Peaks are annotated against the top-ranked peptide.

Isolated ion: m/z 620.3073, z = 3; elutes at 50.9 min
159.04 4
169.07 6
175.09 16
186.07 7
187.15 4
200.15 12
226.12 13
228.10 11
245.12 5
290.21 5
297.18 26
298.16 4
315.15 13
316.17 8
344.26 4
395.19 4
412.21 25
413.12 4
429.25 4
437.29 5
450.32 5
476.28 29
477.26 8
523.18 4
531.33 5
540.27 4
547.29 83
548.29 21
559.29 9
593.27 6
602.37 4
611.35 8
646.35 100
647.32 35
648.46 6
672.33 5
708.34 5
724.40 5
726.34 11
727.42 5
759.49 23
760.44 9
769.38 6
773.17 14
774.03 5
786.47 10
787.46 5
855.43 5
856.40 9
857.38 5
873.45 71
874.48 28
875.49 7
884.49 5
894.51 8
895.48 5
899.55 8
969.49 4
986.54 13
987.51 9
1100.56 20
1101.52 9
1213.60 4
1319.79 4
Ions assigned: 175.09 y1+ +R, 290.21 y2+ +D, 476.28 y3+ +W, 547.29 y4+ +A, 646.35 y5+ +V, 759.49 y6+ +I, 873.45 y7+ +N, 1319.79 y11+, 724.40 y12++ +Q, 773.17 y13++ +P, 315.15 b3+ +EGQ, 412.21 b4+ +P, 540.27 b5+ +Q, 611.35 b6+ +A, 726.34 b7+ +D, 1100.56 b10+ +FIN, 1213.60 b11+ +I, 169.07 b2-H2O+, 297.18 b3-H2O+, 395.19 b4-NH3+, 523.18 b5-NH3+, 593.27 b6-H2O+, 708.34 b7-H2O+, 986.54 y8+ or b9+, 413.12 b4+ iso1, 477.26 y3+ iso1, 548.29 y4+ iso1, 647.32 y5+ iso1, 727.42 b7+ iso1, 760.44 y6+ iso1, 874.48 y7+ iso1, 1101.52 b10+ iso1
Candidates, best first:
1. EGQPQADFINIVAWDR (prob. 99%)
Modified residues: none | Explained intensity: 75% | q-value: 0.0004 | Protein match: Single-stranded DNA-binding protein (Ccel_0056, B8I3W7) | Protein positions: 40-55 | Taxon: Ruminiclostridium cellulolyticum | Measured neutral mass: 1857.900 Da

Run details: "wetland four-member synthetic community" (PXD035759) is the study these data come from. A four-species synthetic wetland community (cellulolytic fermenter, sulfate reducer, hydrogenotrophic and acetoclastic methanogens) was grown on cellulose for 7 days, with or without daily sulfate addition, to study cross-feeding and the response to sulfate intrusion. Conditions of this sample: organism: Ruminiclostridium cellulolyticum + Desulfovibrio vulgaris + Methanospirillum hungatei + Methanosaeta concilii; strain: H10 + Hildenborough + JF-1 + GP6; material: cells (quad-culture cell pellet); medium: modified VM medium with 10 g/L cellulose. The proteins underwent trypsin digestion. Instrument = LTQ Orbitrap Elite; fragmentation = HCD. Expect fragment mass errors of up to 0.5 m/z.